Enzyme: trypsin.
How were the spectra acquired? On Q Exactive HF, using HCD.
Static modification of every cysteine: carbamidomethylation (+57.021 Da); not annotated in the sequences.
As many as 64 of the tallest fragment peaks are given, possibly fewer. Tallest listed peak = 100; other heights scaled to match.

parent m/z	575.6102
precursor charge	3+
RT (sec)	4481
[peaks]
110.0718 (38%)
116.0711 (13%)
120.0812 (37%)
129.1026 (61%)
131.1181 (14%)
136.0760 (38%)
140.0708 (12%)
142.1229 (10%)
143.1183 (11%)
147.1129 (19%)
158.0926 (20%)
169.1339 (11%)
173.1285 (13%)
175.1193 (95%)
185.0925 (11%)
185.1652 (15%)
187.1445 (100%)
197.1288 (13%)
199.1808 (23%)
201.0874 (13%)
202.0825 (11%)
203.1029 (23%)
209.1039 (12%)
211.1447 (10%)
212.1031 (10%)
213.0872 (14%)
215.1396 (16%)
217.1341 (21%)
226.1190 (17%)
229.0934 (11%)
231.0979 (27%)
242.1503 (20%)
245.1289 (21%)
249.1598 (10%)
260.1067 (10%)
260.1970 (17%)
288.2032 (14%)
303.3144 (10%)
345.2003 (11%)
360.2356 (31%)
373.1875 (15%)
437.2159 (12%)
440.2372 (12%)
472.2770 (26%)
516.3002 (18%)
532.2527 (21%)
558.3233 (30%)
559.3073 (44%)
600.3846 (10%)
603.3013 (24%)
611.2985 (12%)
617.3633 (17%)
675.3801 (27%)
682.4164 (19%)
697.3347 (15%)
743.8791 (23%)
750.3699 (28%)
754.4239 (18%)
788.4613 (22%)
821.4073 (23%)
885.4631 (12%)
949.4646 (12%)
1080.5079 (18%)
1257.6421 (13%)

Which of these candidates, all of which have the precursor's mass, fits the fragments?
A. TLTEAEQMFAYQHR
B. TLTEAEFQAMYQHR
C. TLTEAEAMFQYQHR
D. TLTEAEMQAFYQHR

Candidate D, TLTEAEMQAFYQHR. Matches among the b and y ions: 6 for A, 5 for B, 5 for C and 8 for D.

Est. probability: 99%
What each peak is:
a2: 187.1445
y1: 175.1193
immonium H: 110.0718
immonium Y: 136.0760
immonium F: 120.0812
y5: 750.3699
y4: 603.3013
y6: 821.4073
y1-NH3: 158.0926
y8: 1080.5079
b2: 215.1396
b2-H2O: 197.1288
y3: 440.2372
y7: 949.4646
Likely also present: KNNIPFQMHTVELR/3 at m/z 576.31, with y2 288.2032, y5 617.3633, y6 754.4239, y7 885.4631, y10 1257.6421